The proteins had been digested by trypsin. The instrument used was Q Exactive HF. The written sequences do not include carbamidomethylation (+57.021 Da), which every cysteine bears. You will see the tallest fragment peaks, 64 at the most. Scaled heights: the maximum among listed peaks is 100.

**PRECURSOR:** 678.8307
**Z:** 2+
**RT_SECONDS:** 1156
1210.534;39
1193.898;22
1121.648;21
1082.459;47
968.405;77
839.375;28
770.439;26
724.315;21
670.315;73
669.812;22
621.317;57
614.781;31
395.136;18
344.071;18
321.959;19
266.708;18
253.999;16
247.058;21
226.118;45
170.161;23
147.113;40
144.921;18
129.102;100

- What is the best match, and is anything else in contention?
  DRYFQEENKK
Confidence: 0.99
Other possibilities: -

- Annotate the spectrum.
  147.113 y1 | 621.317 y9 2+ | 839.375 b6 | 968.405 b7 | 1082.459 b8 | 1210.534 b9 | 129.102 y1-H2O | 670.315 precursor-NH3 2+

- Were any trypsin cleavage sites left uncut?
  It contains 2, located after R2 and K9.

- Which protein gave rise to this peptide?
  Inosine-5'-monophosphate dehydrogenase (guaB, A0ABM5M3C1), residues 403 to 412.

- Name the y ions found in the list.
  y1 and y9.